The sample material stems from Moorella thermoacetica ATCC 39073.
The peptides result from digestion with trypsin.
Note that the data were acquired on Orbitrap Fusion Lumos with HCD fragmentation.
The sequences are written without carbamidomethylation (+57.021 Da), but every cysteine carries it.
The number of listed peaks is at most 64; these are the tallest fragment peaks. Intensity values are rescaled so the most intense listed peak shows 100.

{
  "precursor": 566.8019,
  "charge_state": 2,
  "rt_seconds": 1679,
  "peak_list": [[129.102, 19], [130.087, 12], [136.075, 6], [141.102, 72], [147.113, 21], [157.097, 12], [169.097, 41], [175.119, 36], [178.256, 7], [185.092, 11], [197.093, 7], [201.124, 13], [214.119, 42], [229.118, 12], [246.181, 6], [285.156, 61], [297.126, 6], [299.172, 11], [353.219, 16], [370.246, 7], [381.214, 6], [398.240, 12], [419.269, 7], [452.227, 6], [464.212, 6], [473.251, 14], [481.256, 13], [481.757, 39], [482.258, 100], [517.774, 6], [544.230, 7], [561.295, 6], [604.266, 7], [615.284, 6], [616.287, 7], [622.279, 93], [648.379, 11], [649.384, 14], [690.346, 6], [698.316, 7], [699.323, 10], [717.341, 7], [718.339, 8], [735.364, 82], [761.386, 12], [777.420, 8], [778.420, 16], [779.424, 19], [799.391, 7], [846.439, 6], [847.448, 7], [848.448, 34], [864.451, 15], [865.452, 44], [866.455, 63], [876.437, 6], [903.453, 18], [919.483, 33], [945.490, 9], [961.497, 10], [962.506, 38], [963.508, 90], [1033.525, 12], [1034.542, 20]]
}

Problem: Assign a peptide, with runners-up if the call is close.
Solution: VNALIGTSSDR
How sure: very strong

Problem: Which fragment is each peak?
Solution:
- 175.119: y1
- 197.093: b2-NH3
- 214.119: b2
- 285.156: b3
- 299.172: internal NAL
- 370.246: a4
- 381.214: b4-NH3
- 398.240: b4
- 464.212: y4
- 604.266: y6-H2O
- 622.279: y6
- 718.339: y7-NH3
- 735.364: y7
- 848.448: y8
- 919.483: y9
- 1033.525: y10

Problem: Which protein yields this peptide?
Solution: 5-hydroxybenzimidazole synthase BzaB (bzaB, Q2RHR5), residues 63 to 73; the same sequence is also encoded elsewhere (other genes: 1).

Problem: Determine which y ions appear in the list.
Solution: y1, y4, y6, y7, y8, y9 and y10.

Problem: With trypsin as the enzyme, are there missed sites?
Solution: The peptide contains none.